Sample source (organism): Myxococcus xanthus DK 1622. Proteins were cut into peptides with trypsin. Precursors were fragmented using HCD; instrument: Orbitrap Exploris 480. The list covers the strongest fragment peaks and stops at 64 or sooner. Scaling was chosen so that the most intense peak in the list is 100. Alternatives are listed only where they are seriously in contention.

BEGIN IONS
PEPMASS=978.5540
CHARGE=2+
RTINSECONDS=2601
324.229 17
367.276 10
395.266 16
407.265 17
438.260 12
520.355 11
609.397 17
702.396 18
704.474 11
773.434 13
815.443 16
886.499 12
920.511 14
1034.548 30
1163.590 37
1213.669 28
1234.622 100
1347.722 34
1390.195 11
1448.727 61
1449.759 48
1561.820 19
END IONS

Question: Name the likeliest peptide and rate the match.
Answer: IAPLITIAENFASQGAALR
Confidence: secure, 99%

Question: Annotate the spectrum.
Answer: y7 (702.396), y8 +A (773.434), y9 +F (920.511), y10 +N (1034.548), y11 +E (1163.590), y12 +A (1234.622), y13 +I (1347.722), y14 +T (1448.727), y15 +I (1561.820), y17^2+ +PL (886.499), b4 (395.266), b6 +IT (609.397), b7-H2O (704.474), a4 (367.276), int PLI (324.229)

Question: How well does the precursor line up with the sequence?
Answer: The computed m/z is 978.5493; the error is therefore +4.8 ppm.